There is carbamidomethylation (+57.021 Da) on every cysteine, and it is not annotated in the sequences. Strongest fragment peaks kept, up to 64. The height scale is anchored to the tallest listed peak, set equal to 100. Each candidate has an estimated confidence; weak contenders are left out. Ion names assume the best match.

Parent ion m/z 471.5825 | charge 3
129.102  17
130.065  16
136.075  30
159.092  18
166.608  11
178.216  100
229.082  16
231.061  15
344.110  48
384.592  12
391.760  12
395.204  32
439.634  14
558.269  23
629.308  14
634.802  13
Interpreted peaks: 395.204 (y3) | 558.269 (y4) | 629.308 (y5) | 136.075 (imm. Y) | 159.092 (imm. W)
Suggested sequence: LK[GG]LEWAYGYR
Posterior probability: 0.90
Chemical formula: C67H97N17O17; Explained intensity: 30%; Backbone bonds with an ion: 3 of 9; From protein: Echinoderm microtubule-associated protein-like 4 (EML4, Q9HC35); Protein positions: 259-268; Observed mass: 1411.726 Da; Order not shown by the fragments: L1-W5, G8-R10

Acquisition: The origin of the sample is Homo sapiens. Conditions of this sample: strain: HEK293T; material: cells; genotype: mysterin wild type overexpression; extract: K-ε-GG ubiquitin remnant peptide enrichment. Digestion was done with trypsin. Instrument: Orbitrap Fusion Lumos; fragmentation: HCD.